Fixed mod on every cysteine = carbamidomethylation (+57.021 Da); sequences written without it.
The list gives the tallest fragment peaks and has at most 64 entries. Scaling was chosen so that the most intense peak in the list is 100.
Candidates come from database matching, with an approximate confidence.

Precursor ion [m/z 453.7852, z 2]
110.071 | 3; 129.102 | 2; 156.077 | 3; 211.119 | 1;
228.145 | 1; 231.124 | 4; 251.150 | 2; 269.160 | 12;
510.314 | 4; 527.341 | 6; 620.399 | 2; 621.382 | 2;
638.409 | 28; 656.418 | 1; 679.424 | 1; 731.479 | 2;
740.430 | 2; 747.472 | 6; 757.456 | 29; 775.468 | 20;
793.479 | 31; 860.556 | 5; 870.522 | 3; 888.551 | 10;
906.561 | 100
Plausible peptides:
1) ARGPKKHL: 99%
Formula: C40H71N15O9; Calculated mass: 905.5559 Da; Precursor mass error: -0.1 ppm; Share of listed intensity explained: 76%; Bond coverage: 4 of 7; Neutral mass: 905.556 Da; Order not shown by the fragments: A1-R2, G3-K5
Peak labels: 269.160 = y2, 679.424 = y6, 228.145 = b2, 510.314 = b5, 638.409 = b6, 775.468 = b7, 251.150 = y2-H2O, 211.119 = b2-NH3, 620.399 = b6-H2O, 621.382 = b6-NH3, 757.456 = b7-H2O, 747.472 = a7, 906.561 = prec, 110.071 = Imm-H

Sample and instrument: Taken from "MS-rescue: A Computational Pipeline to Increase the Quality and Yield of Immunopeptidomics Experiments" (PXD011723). Biological source: Homo sapiens. No protease step here; the peptides were measured undigested. Which instrument? Orbitrap Fusion Lumos.